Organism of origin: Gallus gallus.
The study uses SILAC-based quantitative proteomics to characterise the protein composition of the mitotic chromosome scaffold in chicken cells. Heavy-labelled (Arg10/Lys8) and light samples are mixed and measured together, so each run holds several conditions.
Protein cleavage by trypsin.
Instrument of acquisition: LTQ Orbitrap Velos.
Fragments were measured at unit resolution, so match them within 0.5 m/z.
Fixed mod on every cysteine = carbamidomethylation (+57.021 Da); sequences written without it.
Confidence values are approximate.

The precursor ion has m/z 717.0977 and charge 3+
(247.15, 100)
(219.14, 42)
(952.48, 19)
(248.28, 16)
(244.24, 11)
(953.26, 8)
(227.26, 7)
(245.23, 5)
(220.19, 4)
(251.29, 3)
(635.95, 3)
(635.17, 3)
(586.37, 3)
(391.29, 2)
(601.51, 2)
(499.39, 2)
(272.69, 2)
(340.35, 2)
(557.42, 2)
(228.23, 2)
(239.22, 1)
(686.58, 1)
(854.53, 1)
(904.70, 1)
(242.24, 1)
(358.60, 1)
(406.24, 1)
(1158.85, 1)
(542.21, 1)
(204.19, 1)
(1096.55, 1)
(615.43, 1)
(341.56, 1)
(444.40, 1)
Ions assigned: 244.24 (y2), 952.48 (y17++), 635.17 (y17+++), 247.15 (b2), 586.37 (b5), 227.26 (y2-NH3), 219.14 (a2)
Best hit: FVPELINFLLGVLHISLPK [90%]
Chemical formula: C106H169N23O24
Error: +0.1 ppm
Bond coverage: 3 of 18
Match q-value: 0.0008
Protein match: NOP14 nucleolar protein (NOP14, A0A8V0Z2J9)
Taxon: Gallus gallus
Measured neutral mass: 2148.271 Da